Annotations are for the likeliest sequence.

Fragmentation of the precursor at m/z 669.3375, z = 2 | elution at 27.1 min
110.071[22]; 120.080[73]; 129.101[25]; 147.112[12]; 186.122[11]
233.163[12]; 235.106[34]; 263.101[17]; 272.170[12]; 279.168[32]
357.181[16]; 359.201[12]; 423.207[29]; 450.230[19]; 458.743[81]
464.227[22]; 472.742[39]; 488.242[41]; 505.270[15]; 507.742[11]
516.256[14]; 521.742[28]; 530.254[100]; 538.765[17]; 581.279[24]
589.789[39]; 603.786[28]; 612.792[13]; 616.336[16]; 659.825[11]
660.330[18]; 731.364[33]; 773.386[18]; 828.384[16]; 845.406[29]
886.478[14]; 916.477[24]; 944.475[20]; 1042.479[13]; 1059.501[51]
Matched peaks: imm(F) 120.080; int DF-CO 235.106; int DF 263.101; y2 279.168; b6-H2O++ 357.181; b3 359.201; b7++ 423.207; b8-NH3++ 464.227; b8++ 472.742; b4 488.242; b9-NH3++ 521.742; b9++ 530.254; b10++ 603.786; b5 616.336; p-H2O++ 660.330; b6 731.364; b7-NH3 828.384; b7 845.406; a8 916.477; b8 944.475; b9-NH3 1042.479; b9 1059.501
ID: RTTEKDNVDFI
How sure: 99%
Modifications: none; Elemental formula: C57H92N16O21; Explained intensity: 65%; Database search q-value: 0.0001

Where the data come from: Digestion was done with trypsin. Which instrument and fragmentation? Orbitrap Exploris 480 and HCD.